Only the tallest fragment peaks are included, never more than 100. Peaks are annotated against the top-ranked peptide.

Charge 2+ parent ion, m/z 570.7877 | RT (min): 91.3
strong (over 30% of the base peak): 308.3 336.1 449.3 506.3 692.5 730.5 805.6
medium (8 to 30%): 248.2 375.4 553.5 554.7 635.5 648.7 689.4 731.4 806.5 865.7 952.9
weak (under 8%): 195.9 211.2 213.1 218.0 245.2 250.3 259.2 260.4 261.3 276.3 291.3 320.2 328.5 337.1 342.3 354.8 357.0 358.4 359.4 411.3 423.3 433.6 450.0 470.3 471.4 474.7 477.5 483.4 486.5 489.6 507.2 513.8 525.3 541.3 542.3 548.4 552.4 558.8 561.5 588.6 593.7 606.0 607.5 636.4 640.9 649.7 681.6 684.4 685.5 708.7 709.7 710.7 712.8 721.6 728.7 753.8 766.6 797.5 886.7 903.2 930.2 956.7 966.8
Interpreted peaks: [(276.3, "y2"), (375.4, "y3"), (506.3, "y4"), (692.5, "y5"), (805.6, "y6"), (952.9, "y7"), (336.1, "b2"), (449.3, "b3"), (635.5, "b4"), (766.6, "b5"), (865.7, "b6"), (259.2, "y2-17"), (308.3, "a2"), (507.2, "y4 iso1"), (636.4, "b4 iso1"), (806.5, "y6 iso1")]
ID: (+57.02)-MFLWMVTR
Reliability: highly likely, 85%
Close rivals: nothing close
Mods: carbamidomethylation on the N-terminus
Monoisotopic mass: 1139.5620 Da
Explained intensity: 59%
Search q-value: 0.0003
Precursor neutral mass: 1139.561 Da

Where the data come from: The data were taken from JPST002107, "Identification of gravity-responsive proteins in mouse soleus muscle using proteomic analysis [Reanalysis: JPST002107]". The material is from Mus musculus. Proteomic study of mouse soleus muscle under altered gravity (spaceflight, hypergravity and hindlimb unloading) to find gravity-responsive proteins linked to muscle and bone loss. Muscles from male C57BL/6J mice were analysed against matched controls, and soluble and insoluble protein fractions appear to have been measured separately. Digested with trypsin. Instrument = LTQ Orbitrap Elite; fragmentation = CID. Fragment masses are of low resolution, good to about 0.5 m/z.